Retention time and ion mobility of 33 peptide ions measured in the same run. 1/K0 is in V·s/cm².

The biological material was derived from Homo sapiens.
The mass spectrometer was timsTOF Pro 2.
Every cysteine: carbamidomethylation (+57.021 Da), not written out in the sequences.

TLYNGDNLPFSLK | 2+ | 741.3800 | 35.3 min | 1.023
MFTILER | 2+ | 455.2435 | 30.3 min | 0.803
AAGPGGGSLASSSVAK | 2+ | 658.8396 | 11.3 min | 0.959
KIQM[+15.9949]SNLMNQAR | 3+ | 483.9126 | 20.4 min | 0.777
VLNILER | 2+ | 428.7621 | 25.3 min | 0.773
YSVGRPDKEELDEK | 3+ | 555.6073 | 11.2 min | 0.801
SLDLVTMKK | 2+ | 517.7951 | 18.7 min | 0.853
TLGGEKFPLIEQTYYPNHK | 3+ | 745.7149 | 30.4 min | 1.008
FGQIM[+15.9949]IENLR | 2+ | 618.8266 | 30.0 min | 0.940
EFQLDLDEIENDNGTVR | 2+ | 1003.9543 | 36.3 min | 1.177
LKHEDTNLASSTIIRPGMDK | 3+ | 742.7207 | 17.2 min | 1.016
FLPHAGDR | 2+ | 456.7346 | 9.1 min | 0.816
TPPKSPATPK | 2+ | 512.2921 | 5.6 min | 0.795
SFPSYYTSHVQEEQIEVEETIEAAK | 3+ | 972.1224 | 37.6 min | 1.156
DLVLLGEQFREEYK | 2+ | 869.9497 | 36.3 min | 1.142
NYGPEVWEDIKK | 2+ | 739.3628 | 26.4 min | 1.006
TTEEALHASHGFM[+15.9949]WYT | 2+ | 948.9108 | 28.5 min | 1.134
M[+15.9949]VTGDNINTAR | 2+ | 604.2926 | 11.0 min | 0.915
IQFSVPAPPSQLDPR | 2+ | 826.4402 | 34.0 min | 1.101
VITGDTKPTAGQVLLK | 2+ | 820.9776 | 19.5 min | 1.111
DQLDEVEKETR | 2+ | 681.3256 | 14.8 min | 0.981
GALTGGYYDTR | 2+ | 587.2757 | 15.5 min | 0.930
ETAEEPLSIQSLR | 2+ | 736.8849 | 28.5 min | 1.014
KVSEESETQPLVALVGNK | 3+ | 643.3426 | 29.8 min | 0.941
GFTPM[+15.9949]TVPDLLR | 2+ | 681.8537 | 39.6 min | 0.965
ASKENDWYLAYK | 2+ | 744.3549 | 24.0 min | 1.018
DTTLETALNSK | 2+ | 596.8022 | 21.2 min | 0.920
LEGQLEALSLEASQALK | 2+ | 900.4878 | 40.3 min | 1.140
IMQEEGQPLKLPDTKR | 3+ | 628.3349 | 18.5 min | 0.907
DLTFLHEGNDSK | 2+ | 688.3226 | 23.1 min | 0.972
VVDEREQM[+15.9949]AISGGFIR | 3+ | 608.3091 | 23.1 min | 0.900
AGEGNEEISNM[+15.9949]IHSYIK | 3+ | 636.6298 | 35.7 min | 0.898
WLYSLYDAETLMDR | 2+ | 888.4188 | 41.9 min | 1.123